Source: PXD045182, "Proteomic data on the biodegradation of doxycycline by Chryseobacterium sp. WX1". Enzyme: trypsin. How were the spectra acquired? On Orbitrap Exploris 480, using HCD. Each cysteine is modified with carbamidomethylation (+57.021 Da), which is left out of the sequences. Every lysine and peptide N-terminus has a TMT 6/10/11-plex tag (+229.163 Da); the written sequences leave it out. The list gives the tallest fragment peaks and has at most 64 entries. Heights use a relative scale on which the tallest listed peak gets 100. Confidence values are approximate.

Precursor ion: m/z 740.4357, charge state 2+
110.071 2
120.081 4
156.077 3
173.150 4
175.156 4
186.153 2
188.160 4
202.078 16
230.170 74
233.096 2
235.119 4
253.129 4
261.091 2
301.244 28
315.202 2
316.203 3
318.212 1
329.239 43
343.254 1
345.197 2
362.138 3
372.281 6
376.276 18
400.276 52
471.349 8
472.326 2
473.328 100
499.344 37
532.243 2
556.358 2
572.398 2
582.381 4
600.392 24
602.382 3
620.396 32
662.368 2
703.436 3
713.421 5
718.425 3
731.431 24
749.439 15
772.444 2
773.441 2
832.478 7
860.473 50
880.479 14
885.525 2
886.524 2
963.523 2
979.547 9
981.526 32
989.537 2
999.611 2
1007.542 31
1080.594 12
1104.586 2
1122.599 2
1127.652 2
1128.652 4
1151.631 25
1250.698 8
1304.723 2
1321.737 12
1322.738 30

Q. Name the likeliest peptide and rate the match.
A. VAVTMEFPK
Match confidence: high

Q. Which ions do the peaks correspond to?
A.
mz,ion
376.276,y1
473.328,y2
620.396,y3
749.439,y4
880.479,y5
981.526,y6
1080.594,y7
1151.631,y8
329.239,b1
400.276,b2
499.344,b3
600.392,b4
731.431,b5
860.473,b6
1007.542,b7
1104.586,b8
602.382,y3-H2O
963.523,y6-H2O
582.381,b4-H2O
713.421,b5-H2O
989.537,b7-H2O
301.244,a1
372.281,a2
471.349,a3
572.398,a4
703.436,a5
832.478,a6
979.547,a7
233.096,int(TM)
261.091,int(ME)
362.138,int(TME)
120.081,immonium F
230.170,tag ion

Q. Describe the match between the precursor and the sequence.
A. The error is -0.3 ppm, given a calculated m/z of 740.4359.